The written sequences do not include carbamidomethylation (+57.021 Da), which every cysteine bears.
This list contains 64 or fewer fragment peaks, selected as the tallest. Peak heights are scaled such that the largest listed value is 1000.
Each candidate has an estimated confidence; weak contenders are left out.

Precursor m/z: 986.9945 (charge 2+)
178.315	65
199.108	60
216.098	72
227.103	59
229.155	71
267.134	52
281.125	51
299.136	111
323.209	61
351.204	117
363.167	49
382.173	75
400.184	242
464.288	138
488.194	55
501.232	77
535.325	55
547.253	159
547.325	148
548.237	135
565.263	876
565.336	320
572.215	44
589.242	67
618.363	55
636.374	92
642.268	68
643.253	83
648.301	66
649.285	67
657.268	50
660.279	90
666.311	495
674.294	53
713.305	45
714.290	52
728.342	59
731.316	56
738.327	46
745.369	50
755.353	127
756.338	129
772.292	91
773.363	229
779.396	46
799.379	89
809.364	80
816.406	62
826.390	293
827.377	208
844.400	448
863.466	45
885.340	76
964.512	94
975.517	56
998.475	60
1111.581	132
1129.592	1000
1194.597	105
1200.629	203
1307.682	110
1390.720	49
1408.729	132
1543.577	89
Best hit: LATGCGNVAPGPVITPSNTF
Probability: 0.90
Precursor mass error: +1.0 ppm; Intensity explained: 77%; Protein match: Cubilin (CUBN, O60494); Location: 2879-2898; Organism: Homo sapiens; Precursor neutral mass: 1971.974 Da
Ions assigned:
- internal-TP, 199.11
- internal-NT, 216.10
- y_2, 267.13
- internal-PSN-H2O, 281.13
- internal-PSN, 299.14
- internal-PGPV, 351.20
- y_3-H2O, 363.17
- internal-TPSN, 400.18
- internal-PGPVI, 464.29
- y_5-H2O, 547.25
- y_5-NH3, 548.24
- y_5, 565.26
- internal-PGPVIT, 565.34
- y_6-H2O, 648.30
- y_6-NH3, 649.29
- b_7-NH3, 657.27
- y_6, 666.31
- b_7, 674.29
- a_8, 745.37
- b_8-H2O, 755.35
- b_8-NH3, 756.34
- b_8, 773.36
- y_7, 779.40
- a_9, 816.41
- b_9-H2O, 826.39
- b_9-NH3, 827.38
- b_9, 844.40
- y_9, 975.52
- b_11, 998.48
- y_11-H2O, 1111.58
- y_11, 1129.59
- b_13, 1194.60
- y_12, 1200.63
- b_14, 1307.68
- b_15-H2O, 1390.72
- b_15, 1408.73

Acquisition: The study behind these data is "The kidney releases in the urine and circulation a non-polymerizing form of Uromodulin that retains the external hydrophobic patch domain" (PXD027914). The origin of the sample is Homo sapiens. Sample details: method: Orbitrap Fusion Lumos, chymotrypsin digest, EThcD. Protease used: chymotrypsin. Note that fragmentation was by HCD.